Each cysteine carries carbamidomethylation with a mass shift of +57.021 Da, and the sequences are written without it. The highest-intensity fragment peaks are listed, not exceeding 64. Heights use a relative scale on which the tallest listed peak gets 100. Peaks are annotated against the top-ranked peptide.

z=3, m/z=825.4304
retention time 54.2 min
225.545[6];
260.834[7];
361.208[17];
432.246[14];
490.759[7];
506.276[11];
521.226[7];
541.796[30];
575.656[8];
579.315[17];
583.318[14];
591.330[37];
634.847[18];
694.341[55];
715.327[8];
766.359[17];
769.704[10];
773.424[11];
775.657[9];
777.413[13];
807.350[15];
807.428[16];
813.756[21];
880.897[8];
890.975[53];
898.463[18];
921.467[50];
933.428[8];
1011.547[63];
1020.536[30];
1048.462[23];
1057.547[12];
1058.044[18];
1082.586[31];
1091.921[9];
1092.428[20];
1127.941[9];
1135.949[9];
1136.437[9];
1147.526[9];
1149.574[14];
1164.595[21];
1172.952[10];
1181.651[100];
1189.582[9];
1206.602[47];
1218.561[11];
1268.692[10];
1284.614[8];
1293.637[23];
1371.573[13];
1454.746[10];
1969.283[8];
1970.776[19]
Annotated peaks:
361.208,y3
432.246,y4
579.315,y5
694.341,y6
807.428,y7
921.467,y8
1020.536,y9
1149.574,y10
1206.602,y11
1293.637,y12
583.318,b6
898.463,b9
1011.547,b10
1082.586,b11
1181.651,b12
1268.692,b13
1454.746,b15
1189.582,y11-NH3
Sequence: QGVQGISDLIAVSGEVNLDFADVK (near certain)
Mods: none
Precursor mass error: -0.3 ppm
Bond coverage: 14 of 23
Observed mass: 2473.269 Da
Stretches of unproven order: Q1-I6, S7-L9, D22-K24

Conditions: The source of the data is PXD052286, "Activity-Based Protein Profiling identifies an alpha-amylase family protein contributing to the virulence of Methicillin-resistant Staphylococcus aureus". organism=Staphylococcus aureus. Digestion was done with trypsin. These are CID spectra acquired on LTQ Orbitrap.